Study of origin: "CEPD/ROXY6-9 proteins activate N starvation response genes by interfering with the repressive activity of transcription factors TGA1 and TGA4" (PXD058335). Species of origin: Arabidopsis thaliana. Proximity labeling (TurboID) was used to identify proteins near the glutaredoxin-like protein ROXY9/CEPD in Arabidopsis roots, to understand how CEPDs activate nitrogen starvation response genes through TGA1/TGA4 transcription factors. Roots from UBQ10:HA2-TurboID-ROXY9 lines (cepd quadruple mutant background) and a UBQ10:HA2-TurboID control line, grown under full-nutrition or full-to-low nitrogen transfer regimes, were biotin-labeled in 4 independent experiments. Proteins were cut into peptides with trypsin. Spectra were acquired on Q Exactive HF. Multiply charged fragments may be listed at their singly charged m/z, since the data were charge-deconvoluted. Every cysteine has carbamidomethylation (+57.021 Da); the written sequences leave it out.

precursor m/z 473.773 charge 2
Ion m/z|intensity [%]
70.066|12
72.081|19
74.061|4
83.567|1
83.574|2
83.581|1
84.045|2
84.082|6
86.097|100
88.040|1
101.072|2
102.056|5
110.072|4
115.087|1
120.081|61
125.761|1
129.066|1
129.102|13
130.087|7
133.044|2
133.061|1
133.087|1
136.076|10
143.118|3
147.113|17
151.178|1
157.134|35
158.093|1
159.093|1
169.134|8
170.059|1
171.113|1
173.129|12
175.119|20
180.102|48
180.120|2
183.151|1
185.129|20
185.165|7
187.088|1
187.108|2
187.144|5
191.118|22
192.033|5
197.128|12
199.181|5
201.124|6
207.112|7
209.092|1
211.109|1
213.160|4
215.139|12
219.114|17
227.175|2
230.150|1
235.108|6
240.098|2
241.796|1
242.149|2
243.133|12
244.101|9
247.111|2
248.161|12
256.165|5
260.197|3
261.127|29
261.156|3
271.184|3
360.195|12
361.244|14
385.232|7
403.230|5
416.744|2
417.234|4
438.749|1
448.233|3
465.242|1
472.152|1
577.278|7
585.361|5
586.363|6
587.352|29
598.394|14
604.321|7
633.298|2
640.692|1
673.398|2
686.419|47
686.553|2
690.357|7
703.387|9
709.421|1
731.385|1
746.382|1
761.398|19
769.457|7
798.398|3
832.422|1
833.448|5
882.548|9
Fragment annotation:
| m/z | ion |
|---|---|
| 175.119 | y1 +R |
| 403.230 | y3 +ID |
| 587.352 | y5 +LA |
| 686.419 | y6 +V |
| 833.448 | y7 +M[Oxidation] |
| 417.234 | y7²⁺ |
| 261.127 | b2 +IM[Oxidation] |
| 360.195 | b3 +V |
| 158.093 | y1-NH3 |
| 769.457 | y7-CH4SO |
| 385.232 | y7-CH4SO²⁺ |
| 197.128 | b2-CH4SO |
| 72.081 | imm V |
| 86.097 | imm L/I |
| 88.040 | imm D |
Top hit: IM[Oxidation]VLAIDR (95%)
PTMs: oxidation on M2; Calculated monoisotopic mass: 945.5317 Da; Share of listed intensity explained: 34%; Backbone bonds with an ion: 5 of 7; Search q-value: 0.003; Neutral mass: 945.531 Da